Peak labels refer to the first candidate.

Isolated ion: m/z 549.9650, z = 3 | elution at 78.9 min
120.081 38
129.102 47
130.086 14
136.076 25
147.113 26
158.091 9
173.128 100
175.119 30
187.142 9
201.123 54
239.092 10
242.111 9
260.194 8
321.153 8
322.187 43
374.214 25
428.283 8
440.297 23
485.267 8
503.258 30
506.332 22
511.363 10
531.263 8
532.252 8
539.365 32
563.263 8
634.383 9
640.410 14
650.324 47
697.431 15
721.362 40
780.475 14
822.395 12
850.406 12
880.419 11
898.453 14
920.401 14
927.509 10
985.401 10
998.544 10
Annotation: 175.119 [y1]; 374.214 [y3]; 503.258 [y4]; 650.324 [y5]; 721.362 [y6]; 850.406 [y7]; 440.297 [b4]; 539.365 [b5]; 640.410 [b6]; 697.431 [b7]; 927.509 [b9]; 998.544 [b10]; 158.091 [y1-NH3]; 780.475 [b8-H2O]; 173.128 [internal-VT-CO]; 201.123 [internal-VT]; 120.081 [imm F]
Candidates:
#1 RIVAVTGTEAFEAQR | very high, 99%
Molecular formula: C71H118N22O23; Monoisotopic mass: 1646.8740 Da; Explained intensity: 60%; Backbone bonds with an ion: 10 of 14; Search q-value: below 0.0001; Source protein: Alanine--tRNA ligase, mitochondrial (ALA1, P40825); Protein's organism: Saccharomyces cerevisiae; Precursor neutral mass: 1646.873 Da; Residues whose order the peaks leave open: R1-A4, A13-Q14

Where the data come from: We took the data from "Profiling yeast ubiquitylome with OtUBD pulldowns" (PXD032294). The biological material was derived from Saccharomyces cerevisiae. The sample: material: whole cell lysate, affinity pulldown eluate; medium: YPD; time: mid-exponential phase. Enzyme: trypsin. Note that the instrument was Q Exactive.